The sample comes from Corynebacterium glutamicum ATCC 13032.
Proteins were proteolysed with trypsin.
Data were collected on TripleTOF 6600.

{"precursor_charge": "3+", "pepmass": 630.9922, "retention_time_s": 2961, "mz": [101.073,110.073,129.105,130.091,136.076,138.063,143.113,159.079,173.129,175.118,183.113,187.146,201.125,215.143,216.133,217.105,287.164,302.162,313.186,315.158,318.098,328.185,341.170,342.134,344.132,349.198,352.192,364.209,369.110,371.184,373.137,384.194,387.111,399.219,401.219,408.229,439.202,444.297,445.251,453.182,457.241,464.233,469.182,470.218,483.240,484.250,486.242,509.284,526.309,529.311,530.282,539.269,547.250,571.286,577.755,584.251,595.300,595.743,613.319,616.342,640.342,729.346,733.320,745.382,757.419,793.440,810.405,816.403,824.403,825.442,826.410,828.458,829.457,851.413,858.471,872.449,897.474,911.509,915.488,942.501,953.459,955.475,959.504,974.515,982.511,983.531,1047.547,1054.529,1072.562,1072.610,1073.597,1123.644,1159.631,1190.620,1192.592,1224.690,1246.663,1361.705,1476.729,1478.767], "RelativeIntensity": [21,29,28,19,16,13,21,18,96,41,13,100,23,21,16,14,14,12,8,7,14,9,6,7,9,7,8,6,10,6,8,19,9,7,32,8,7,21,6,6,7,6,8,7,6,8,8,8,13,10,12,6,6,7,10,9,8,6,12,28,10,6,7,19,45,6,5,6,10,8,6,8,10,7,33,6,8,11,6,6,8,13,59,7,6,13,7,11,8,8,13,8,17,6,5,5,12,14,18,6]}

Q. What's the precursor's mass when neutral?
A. 1889.955 Da [(m/z − 1.00728) × 3].

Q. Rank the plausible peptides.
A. TVTLDDSSITLESKPER
Posterior probability: 99%
Not ruled out: none

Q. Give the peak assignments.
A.
- 173.129: a2
- 175.118: y1
- 183.113: b2-H2O
- 201.125: b2
- 313.186: int(SKP)
- 384.194: y3-NH3
- 401.219: y3
- 529.311: y4
- 530.282: b5
- 616.342: y5
- 745.382: y6
- 858.471: y7
- 942.501: y8-NH3
- 959.504: y8
- 1072.610: y9
- 1159.631: y10
- 1246.663: y11
- 1361.705: y12
- 1476.729: y13

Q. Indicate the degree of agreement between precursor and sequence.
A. The calculated m/z comes out at 630.9933, for an error of -1.8 ppm.